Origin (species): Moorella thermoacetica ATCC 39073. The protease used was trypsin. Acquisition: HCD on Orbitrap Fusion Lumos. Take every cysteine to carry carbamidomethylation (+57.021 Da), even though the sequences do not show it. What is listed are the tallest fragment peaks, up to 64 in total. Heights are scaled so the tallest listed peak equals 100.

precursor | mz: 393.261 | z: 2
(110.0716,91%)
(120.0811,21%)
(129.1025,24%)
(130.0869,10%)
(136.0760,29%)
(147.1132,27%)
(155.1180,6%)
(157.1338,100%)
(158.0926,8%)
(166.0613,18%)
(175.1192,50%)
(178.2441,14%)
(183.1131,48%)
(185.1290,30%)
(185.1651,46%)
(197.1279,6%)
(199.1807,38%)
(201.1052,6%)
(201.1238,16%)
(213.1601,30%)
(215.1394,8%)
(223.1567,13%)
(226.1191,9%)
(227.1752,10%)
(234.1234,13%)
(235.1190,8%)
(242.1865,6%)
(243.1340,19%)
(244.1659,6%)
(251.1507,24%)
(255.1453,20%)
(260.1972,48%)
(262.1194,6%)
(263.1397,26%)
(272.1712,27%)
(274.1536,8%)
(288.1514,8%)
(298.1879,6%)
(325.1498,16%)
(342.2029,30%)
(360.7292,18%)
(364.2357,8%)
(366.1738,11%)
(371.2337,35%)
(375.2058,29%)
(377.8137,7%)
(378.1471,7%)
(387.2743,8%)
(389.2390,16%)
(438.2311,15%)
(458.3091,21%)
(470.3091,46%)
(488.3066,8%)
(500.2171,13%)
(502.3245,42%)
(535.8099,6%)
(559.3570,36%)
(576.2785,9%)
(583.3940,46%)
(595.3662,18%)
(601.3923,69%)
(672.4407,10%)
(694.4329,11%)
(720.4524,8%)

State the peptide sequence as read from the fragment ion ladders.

In neutral form, the 2+ precursor at m/z 393.261 has a mass of 784.507 Da.

y fragments, read from the C-terminus, starting with one water and one proton (19.018):
y1 147.1132: +128.0954 = K
y2 260.1972: +113.0840 = L/I
y3 389.2390: +129.0418 = E
y4 502.3245: +113.0855 = L/I
y5 601.3923: +99.0678 = V
Mass difference, last y ion to MH+: 184.12 = a gap consistent with A + L/I

So far the sequence reads {184.12}VLELK, with masses in place of the unread parts. Mass does not tell L from I, so L stands for either.

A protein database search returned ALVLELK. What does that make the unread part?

184.12 Da is AL, whose residues add up to 184.121.
The peptide's calculated mass is 784.506 Da.

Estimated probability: 0.99
Labelled peaks: 129.1025 y1-H2O | 130.0869 y1-NH3 | 147.1132 y1 | 157.1338 a2 | 185.1290 b2 | 242.1865 y2-H2O | 260.1972 y2 | 342.2029 int. VLE | 371.2337 y3-H2O | 389.2390 y3 | 502.3245 y4 | 601.3923 y5